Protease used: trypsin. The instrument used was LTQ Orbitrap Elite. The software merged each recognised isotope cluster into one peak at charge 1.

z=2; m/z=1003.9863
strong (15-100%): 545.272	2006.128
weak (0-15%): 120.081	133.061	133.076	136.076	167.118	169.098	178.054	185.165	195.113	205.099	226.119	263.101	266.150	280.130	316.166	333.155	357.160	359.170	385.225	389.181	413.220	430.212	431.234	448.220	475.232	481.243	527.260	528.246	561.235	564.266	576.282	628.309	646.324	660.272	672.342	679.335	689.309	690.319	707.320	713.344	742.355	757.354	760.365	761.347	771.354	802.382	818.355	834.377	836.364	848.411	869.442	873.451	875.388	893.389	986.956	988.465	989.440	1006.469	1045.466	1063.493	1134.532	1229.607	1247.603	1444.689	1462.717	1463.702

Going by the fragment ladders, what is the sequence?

Precursor neutral mass is 2005.958 Da (m/z 1003.9863, charge state 2+).

Starting from water plus a proton (19.018), the y series reads from the C-terminus:
y1 133.061: +114.043 = N
y2 280.130: +147.069 = F
y4 448.220: +168.090 = a gap that may be A + P (this step gives no order)
y5 545.272: +97.052 = P
y6 646.324: +101.052 = T
y 760.365: +114.041 = a gap consistent with N, or G + G
y 873.451: +113.086 = L/I
Remaining mass between the last y ion and MH+: 1133.51 = a gap, left open

b series, read from the N-terminus, beginning at a proton (1.007):
b2 205.099: +204.092 = a gap that may be F + G (this step gives no order)
b3 333.155: +128.056 = Q
b5 475.232: +142.077 = a gap consistent with A + A
b6 576.282: +101.050 = T
b7 707.320: +131.038 = M
b8 836.364: +129.044 = E
b9 893.389: +57.025 = G
b10 1006.469: +113.080 = L/I
b11 1063.493: +57.024 = G
b12 1134.532: +71.039 = A
b13 1247.603: +113.071 = L/I

The steps fix <gap 204.092>Q<gap 142.077>TMEGLGAL<gap 114.041>TP<gap 168.090>FN, where a mass stands for residues that they leave open. L stands for leucine or isoleucine, which have the same mass.

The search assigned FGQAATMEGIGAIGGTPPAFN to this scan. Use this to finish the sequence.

FG weighs 204.090, for the gap of 204.092.
AA weighs 142.074, for the gap of 142.077.
GG weighs 114.043, for the gap of 114.041.
PA weighs 168.090, for the gap of 168.090.
The peptide's calculated mass is 2005.957 Da.

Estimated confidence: firm
Annotation: 120.081 imm. F | 133.061 y1 | 167.118 internal PP-28 | 169.098 internal PA | 195.113 internal PP | 205.099 b2 | 263.101 y2-17 | 266.150 internal PPA | 280.130 y2 | 316.166 internal PAF | 333.155 b3 | 413.220 internal PPAF | 430.212 y4-18 | 448.220 y4 | 475.232 b5 | 528.246 y5-17 | 545.272 y5 | 576.282 b6 | 628.309 y6-18 | 646.324 y6 | 689.309 b7-18 | 707.320 b7 | 742.355 y8-18 | 760.365 y8 | 818.355 b8-18 | 836.364 b8 | 873.451 y9 | 893.389 b9 | 988.465 b10-18 | 989.440 b10-17 | 1006.469 b10 | 1063.493 b11 | 1134.532 b12 | 1229.607 b13-18 | 1247.603 b13 | 1444.689 b16-18 | 1462.717 b16